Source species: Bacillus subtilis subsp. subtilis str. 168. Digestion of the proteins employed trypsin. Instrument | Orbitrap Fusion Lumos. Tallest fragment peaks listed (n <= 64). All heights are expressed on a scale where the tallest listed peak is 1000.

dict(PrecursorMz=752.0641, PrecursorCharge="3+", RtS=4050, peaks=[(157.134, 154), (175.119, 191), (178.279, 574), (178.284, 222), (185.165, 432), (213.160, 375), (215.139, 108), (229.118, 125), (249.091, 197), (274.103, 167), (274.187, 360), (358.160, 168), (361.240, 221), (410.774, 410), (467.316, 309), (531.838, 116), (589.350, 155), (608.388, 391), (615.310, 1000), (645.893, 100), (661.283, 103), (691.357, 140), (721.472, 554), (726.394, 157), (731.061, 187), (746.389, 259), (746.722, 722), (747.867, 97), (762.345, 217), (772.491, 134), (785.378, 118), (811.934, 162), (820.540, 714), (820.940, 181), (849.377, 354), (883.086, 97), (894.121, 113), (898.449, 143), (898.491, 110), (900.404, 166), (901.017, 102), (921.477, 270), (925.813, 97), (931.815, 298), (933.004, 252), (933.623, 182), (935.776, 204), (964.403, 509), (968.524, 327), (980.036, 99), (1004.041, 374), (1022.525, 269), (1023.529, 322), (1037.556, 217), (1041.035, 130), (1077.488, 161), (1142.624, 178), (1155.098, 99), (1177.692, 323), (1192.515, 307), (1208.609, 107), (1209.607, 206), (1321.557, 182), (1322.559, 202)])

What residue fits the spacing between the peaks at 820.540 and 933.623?
The spacing comes out at 113.083. That corresponds to leucine or isoleucine (L/I), residue mass 113.084.

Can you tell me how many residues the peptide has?
20 amino acid residues.

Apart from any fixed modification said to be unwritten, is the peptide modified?
Yes. Modification entry: oxidation on M15.

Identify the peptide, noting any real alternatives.
RLAPAVLVIEDIDSM[Oxidation]PEDVR (0.99)

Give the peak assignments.
* 175.119 = y1+
* 185.165 = internal VL-CO
* 213.160 = internal VL
* 229.118 = internal DI
* 274.187 = y2+
* 358.160 = internal IED
* 361.240 = b7++
* 410.774 = b8++
* 467.316 = b9++
* 531.838 = b10++
* 589.350 = b11++
* 608.388 = b6+
* 615.310 = y5+
* 645.893 = b12++
* 661.283 = y11++
* 721.472 = b7+
* 746.389 = parent-NH3+++
* 762.345 = y6+
* 785.378 = y7-CH4SO+
* 811.934 = b15-NH3++
* 820.540 = b8+
* 849.377 = y7+
* 900.404 = y8-CH4SO+
* 933.623 = b9+
* 964.403 = y8+
* 1041.035 = y19-NH3++
* 1077.488 = y9+
* 1177.692 = b11+
* 1192.515 = y10+
* 1321.557 = y11+
* 1322.559 = y11+ isotope

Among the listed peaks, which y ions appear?
y1, y2, y5, y6, y7, y8, y9, y10 and y11.

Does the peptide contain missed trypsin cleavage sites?
Yes, 1: after R1.

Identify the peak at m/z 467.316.
It is b9++ at m/z 467.316: the first 9 residues (RLAPAVLVI), charge 2+.